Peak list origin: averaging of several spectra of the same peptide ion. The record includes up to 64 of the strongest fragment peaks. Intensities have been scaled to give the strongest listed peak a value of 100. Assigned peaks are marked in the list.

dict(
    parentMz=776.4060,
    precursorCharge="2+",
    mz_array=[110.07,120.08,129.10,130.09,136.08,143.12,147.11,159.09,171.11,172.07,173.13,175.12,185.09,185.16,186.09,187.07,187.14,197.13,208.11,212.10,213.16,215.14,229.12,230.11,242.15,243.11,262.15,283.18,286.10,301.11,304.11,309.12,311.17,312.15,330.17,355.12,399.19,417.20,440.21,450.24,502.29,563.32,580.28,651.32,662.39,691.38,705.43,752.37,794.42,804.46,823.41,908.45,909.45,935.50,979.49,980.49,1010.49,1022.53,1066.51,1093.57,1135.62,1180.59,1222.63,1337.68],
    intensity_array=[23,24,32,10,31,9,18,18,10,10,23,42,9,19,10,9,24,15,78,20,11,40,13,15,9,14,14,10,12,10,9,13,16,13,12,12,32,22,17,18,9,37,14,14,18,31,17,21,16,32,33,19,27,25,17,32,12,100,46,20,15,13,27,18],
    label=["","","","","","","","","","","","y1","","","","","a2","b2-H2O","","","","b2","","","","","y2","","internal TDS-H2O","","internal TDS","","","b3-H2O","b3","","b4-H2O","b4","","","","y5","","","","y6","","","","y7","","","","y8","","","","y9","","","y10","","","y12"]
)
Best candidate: LTDSISMLQSTISR
Confidence: 0.99
Also possible: none in contention
Mods: none
Molecular formula: C64H114N18O24S
Theoretical neutral mass: 1550.7974 Da
Backbone bonds with an ion: 10 of 13
Order not fixed by the main ion series: L1-T2, S10-I12

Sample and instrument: Organism: Escherichia coli. Fragmentation | HCD.